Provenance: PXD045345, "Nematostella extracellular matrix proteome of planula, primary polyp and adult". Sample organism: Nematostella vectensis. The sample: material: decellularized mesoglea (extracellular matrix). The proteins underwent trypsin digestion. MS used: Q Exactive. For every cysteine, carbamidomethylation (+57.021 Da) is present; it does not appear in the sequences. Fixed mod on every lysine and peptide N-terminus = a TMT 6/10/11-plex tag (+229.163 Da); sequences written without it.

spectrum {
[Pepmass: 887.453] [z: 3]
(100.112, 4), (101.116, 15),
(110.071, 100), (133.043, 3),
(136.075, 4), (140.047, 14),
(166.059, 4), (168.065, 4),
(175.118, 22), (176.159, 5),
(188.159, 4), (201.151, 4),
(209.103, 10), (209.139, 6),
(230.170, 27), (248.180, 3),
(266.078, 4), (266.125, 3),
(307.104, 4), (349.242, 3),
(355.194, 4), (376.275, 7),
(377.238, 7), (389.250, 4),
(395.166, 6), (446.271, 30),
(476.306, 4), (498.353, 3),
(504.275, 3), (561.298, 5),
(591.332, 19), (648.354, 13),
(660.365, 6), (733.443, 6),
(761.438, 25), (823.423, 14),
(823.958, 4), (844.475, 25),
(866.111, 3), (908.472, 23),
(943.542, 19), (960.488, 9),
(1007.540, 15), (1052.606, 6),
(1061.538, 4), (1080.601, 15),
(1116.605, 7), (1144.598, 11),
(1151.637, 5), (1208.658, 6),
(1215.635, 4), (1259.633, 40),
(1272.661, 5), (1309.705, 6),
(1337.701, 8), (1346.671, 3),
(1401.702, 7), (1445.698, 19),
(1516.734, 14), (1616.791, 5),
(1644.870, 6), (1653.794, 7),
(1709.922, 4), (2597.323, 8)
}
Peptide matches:
1. FVDGLM(ox)VHAGEPTTHYVDTAVR	0.99
Modified residues: oxidation on M6; Calculated monoisotopic mass: 2659.3267 Da; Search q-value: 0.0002; Source protein: 40S ribosomal protein S3 (NEMVEDRAFT_v1g158071, A7RFX1); Location: 152-173; Organism: Nematostella vectensis; Order taken from the database: P12-T13, T19-V21
Fragment ions:
* 110.07 = imm(H)
* 136.08 = imm(Y)
* 175.12 = y1
* 209.10 = int. HA
* 230.17 = cleaved tag
* 266.13 = int. HAG
* 349.24 = a1
* 377.24 = b1
* 395.17 = int. HAGE
* 446.27 = y4
* 476.31 = b2
* 561.30 = y5
* 591.33 = b3
* 648.35 = b4
* 660.37 = y6
* 733.44 = a5
* 761.44 = b5
* 823.42 = y7
* 844.48 = b6-64
* 866.11 = precursor-64(3+)
* 908.47 = b6
* 943.54 = b7-64
* 960.49 = y8
* 1007.54 = b7
* 1061.54 = y9
* 1080.60 = b8-64
* 1116.61 = a8
* 1144.60 = b8
* 1151.64 = b9-64
* 1208.66 = b10-64
* 1215.64 = b9
* 1259.63 = y11
* 1272.66 = b10
* 1337.70 = b11-64
* 1401.70 = b11
* 1445.70 = y13
* 1516.73 = y14
* 1653.79 = y15